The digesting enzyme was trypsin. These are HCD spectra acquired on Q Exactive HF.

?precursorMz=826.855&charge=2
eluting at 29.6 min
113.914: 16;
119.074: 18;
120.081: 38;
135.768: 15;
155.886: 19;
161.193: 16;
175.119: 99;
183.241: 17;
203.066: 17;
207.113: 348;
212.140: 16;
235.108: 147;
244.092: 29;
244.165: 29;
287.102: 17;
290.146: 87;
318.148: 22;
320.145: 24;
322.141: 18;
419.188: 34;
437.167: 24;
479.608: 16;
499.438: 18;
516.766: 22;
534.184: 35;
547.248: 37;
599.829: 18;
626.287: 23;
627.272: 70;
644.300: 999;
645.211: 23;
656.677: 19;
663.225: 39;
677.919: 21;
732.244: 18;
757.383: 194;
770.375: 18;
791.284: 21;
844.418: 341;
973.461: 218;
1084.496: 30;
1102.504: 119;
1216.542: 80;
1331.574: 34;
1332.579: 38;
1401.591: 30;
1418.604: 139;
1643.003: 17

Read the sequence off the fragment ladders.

Precursor m/z 826.855 at 2+ works out to 1651.695 Da neutral mass.

y series, read from the C-terminus, starting from water plus a proton (19.018):
y1 175.119: +156.101 = R
y2 290.146: +115.027 = D
y3 419.188: +129.042 = E
y4 547.248: +128.060 = Q
y5 644.300: +97.052 = P
y6 757.383: +113.083 = L/I
y7 844.418: +87.035 = S
y8 973.461: +129.043 = E
y9 1102.504: +129.043 = E
y10 1216.542: +114.038 = N
y11 1331.574: +115.032 = D
y12 1418.604: +87.030 = S
From: last y ion; to: whole peptide (MH+); difference: 234.10 = a mass that would fit A + Y, or F + S, or H + P

b series, reading in from the N-terminus, initial value a proton (1.007):
b2 235.108: +234.101 = a mass that would fit A + Y, or F + S, or H + P
b3 322.141: +87.033 = S
b4 437.167: +115.026 = D

These singly charged ions give only part of the sequence: [gap 234.101]SDNEESLPQEDR. Any L could be I.

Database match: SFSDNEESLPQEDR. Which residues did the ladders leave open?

The gap of 234.101 is SF, calculated 234.100.
Calculated mass 1651.696 Da; observed 1651.695 Da.

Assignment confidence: 0.99
Assigned peaks:
175.119  y(1)+
290.146  y(2)+
419.188  y(3)+
547.248  y(4)+
644.300  y(5)+
757.383  y(6)+
844.418  y(7)+
973.461  y(8)+
1102.504  y(9)+
1216.542  y(10)+
1331.574  y(11)+
1418.604  y(12)+
235.108  b(2)+
322.141  b(3)+
437.167  b(4)+
626.287  y(5)-H2O+
627.272  y(5)-NH3+
1084.496  y(9)-H2O+
1401.591  y(12)-NH3+
534.184  b(5)-NH3+
663.225  b(6)-NH3+
791.284  b(7)-H2O+
207.113  a(2)+
203.066  SD internal
244.092  NE internal
120.081  imm(F)
1332.579  y(11)+ isotope